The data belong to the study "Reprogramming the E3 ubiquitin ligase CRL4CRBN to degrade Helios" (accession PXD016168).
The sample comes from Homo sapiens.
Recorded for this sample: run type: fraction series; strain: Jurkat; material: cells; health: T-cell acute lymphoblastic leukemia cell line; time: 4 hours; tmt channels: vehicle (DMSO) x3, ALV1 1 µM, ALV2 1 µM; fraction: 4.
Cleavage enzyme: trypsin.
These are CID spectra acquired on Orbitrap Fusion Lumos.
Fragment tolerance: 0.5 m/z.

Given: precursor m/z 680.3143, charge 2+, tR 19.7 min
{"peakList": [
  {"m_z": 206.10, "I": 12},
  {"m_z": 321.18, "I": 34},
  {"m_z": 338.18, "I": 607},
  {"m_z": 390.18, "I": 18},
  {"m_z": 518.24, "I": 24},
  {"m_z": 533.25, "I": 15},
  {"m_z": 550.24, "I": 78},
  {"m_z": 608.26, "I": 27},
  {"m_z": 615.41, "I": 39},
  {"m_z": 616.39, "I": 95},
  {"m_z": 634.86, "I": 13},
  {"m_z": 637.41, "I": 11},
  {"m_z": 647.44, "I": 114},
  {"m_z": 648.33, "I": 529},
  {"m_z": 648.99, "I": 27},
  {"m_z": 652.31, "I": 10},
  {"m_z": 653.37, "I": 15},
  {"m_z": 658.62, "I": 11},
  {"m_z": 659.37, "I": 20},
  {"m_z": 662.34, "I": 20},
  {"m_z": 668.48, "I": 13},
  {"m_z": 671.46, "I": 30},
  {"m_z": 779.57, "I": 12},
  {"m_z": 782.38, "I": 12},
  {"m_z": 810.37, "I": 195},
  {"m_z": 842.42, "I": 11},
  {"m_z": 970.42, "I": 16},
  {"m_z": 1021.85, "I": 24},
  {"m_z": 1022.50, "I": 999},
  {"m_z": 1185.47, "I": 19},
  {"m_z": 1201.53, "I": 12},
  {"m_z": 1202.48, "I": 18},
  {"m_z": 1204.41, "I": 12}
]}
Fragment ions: 338.18 = y2, 550.24 = y4, 390.18 = b1, 518.24 = b2, 810.37 = b4, 1022.50 = b6, 1185.47 = b7, 321.18 = y2-NH3, 671.46 = precursor-H2O^2
Best match: [TMT6plex]-C[Carbamidomethyl]QYEPDYR
Confidence in the match: 0.99
PTMs: a TMT 6/10/11-plex tag on the N-terminus and carbamidomethylation on C1
Elemental formula: C56[13C]4H87N14[15N]O19S
Mass error: +0.9 ppm
Backbone bonds with an ion: 5 of 7
Source protein: Ankyrin repeat domain-containing protein 16 (ANKRD16, Q6P6B7)
Organism: Homo sapiens
Precursor neutral mass: 1358.614 Da